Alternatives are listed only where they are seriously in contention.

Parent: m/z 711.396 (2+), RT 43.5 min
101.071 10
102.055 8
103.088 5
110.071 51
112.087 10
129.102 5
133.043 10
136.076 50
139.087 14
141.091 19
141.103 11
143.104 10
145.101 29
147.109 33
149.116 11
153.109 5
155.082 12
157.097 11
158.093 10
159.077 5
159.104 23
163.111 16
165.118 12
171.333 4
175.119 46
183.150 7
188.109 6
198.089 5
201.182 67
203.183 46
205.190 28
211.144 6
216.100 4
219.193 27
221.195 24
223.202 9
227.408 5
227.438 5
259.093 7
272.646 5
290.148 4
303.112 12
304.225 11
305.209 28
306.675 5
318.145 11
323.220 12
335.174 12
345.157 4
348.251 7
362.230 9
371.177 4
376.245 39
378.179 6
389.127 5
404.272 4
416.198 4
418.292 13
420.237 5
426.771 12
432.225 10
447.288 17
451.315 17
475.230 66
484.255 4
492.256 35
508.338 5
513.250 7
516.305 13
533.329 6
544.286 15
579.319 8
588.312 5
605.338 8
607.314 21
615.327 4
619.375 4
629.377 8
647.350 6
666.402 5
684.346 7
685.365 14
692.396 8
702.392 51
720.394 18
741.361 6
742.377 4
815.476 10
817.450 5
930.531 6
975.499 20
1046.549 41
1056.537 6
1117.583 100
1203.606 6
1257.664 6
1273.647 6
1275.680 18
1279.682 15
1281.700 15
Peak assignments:
- y4-NH3, 475.230
- y6, 702.392
- imm(Y), 136.076
- y1, 175.119
- y9, 1046.549
- b1, 376.245
- y4, 492.256
- whole tag, 305.209
- b3, 607.314
- y8, 975.499
- b4, 720.394
- b2, 447.288
- y6-NH3, 685.365
- int. PGY, 318.145
- y1-NH3, 158.093
- imm(C(cam)), 133.043
- y7, 815.476
- imm(R-NH3), 112.087
- a3, 579.319
- y5, 605.338
- a1, 348.251
- y3-NH3, 378.179
- b6, 930.531
- y5-NH3, 588.312
- b5, 817.450
- int. C[Carbamidomethyl]LPL, 484.255
- int. AC[Carbamidomethyl]L, 345.157
Shortlist:
  [iTRAQ8plex]-AAC[Carbamidomethyl]LPLPGYR (confidence 0.99)
Mods: an iTRAQ 8-plex tag on the N-terminus and carbamidomethylation on C3; Molecular formula: C57[13C]7H104N17[15N]O16S; Calculated monoisotopic mass: 1420.7804 Da; Bonds covered: 7 of 9; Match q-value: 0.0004; Measured neutral mass: 1420.777 Da

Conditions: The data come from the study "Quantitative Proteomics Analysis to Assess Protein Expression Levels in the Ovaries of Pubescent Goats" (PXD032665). Derived from Capra hircus. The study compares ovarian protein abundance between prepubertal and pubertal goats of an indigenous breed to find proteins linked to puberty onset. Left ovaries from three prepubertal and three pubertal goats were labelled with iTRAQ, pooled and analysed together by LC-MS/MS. Digested with trypsin. Spectra were acquired on Q Exactive HF.